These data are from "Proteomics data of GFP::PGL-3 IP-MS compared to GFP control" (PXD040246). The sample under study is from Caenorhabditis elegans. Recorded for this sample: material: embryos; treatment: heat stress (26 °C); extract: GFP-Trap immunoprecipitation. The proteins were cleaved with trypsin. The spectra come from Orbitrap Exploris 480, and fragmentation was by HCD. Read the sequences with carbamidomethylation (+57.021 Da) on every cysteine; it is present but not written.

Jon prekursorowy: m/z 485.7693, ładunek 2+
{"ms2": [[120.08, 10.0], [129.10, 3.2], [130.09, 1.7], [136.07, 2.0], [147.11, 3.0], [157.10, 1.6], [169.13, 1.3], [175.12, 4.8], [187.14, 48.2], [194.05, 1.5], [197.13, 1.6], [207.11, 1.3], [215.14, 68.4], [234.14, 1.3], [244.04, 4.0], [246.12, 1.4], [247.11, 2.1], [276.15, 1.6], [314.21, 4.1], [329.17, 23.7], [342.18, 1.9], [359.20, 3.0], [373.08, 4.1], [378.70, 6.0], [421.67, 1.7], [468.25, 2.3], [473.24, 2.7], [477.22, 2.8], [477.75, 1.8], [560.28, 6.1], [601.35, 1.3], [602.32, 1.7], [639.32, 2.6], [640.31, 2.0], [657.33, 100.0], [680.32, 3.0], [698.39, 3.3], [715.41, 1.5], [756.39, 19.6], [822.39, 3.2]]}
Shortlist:
1. TLVPSNPSR (confidence 0.99)
Chemical formula: C41H71N13O14
Mass error: -0.3 ppm
From protein: Gamma-tubulin interacting protein 2 (gip-2, G5EF84)
Residues: 265-273
Taxon: Caenorhabditis elegans
Measured neutral mass: 969.524 Da
Order taken from the database: T1-L2, S5-N6, P7-S8
Identified fragments: y6 = 657.33, b2 = 215.14, a2 = 187.14, y6++ = 329.17, y7 = 756.39, y5 = 560.28, y7++ = 378.70, y1 = 175.12, b3 = 314.21, y3 = 359.20, y6-H2O = 639.32, y6-NH3 = 640.31, y3-NH3 = 342.18, b2-H2O = 197.13